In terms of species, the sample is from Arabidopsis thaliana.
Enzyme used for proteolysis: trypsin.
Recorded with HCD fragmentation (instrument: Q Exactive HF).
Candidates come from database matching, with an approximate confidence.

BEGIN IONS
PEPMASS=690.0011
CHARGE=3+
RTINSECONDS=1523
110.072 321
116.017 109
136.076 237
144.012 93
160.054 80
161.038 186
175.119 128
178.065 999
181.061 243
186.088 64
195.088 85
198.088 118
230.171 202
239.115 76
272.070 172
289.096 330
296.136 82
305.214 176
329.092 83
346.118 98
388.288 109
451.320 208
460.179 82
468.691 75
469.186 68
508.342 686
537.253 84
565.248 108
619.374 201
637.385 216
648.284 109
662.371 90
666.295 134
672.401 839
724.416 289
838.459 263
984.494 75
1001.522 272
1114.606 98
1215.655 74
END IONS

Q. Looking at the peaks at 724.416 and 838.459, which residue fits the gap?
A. The gap comes to 114.043. The residue that fits is asparagine (N), residue mass 114.043.

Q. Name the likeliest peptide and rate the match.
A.
1) C(cam)QGGANAGHTIYNSEGK(tmtpro) (0.99)

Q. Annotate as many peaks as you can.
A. 110.07 = immonium H, 136.08 = immonium Y, 186.09 = int. QG, 195.09 = int. GH, 239.12 = int. HT, 272.07 = b2-NH3, 289.10 = b2, 296.14 = int. GHT, 305.21 = whole tag, 329.09 = b3-NH3, 346.12 = b3, 451.32 = y1, 468.69 = b10-H2O 2+, 469.19 = b10-NH3 2+, 508.34 = y2, 619.37 = y3-H2O, 637.39 = y3, 724.42 = y4, 838.46 = y5, 984.49 = y6-NH3, 1001.52 = y6, 1114.61 = y7, 1215.66 = y8

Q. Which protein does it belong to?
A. Adenylosuccinate synthetase, chloroplastic (PURA, Q96529), residues 98 to 114.